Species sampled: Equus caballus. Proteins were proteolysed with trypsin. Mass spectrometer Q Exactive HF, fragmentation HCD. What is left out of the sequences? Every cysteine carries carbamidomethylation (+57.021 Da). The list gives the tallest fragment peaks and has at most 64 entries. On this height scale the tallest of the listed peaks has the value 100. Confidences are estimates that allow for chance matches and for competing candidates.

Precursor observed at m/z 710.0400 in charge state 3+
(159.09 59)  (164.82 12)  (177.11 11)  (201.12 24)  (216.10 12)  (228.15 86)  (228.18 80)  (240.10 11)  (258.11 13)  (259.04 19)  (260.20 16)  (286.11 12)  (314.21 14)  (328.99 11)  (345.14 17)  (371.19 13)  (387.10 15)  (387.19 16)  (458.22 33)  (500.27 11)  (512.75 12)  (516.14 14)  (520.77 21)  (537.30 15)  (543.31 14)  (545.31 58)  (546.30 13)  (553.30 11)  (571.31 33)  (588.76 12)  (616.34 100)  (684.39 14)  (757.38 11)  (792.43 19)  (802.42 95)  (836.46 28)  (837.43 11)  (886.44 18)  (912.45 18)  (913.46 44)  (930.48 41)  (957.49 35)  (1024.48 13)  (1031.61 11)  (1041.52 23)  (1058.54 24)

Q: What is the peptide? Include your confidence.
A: LSQEILSDALQQWAGNNIK, 99%

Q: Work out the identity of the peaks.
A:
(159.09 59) [immonium W]  (164.82 12) [?]  (177.11 11) [?]  (201.12 24) [b2]  (216.10 12) [internal SQ]  (228.15 86) [?]  (228.18 80) [?]  (240.10 11) [internal QE-H2O]  (258.11 13) [internal QE]  (259.04 19) [?]  (260.20 16) [y2]  (286.11 12) [internal GNN]  (314.21 14) [internal ILS]  (328.99 11) [?]  (345.14 17) [internal SQE]  (371.19 13) [internal QEI]  (387.10 15) [?]  (387.19 16) [internal LSDA]  (458.22 33) [b4]  (500.27 11) [?]  (512.75 12) [?]  (516.14 14) [?]  (520.77 21) [?]  (537.30 15) [?]  (543.31 14) [a5]  (545.31 58) [y5]  (546.30 13) [?]  (553.30 11) [b5-H2O]  (571.31 33) [b5]  (588.76 12) [?]  (616.34 100) [y6]  (684.39 14) [b6]  (757.38 11) [?]  (792.43 19) [?]  (802.42 95) [y7]  (836.46 28) [?]  (837.43 11) [?]  (886.44 18) [b8]  (912.45 18) [?]  (913.46 44) [y8-NH3]  (930.48 41) [y8]  (957.49 35) [b9]  (1024.48 13) [?]  (1031.61 11) [?]  (1041.52 23) [y9-NH3]  (1058.54 24) [y9]

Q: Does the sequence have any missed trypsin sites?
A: Missed sites: 0.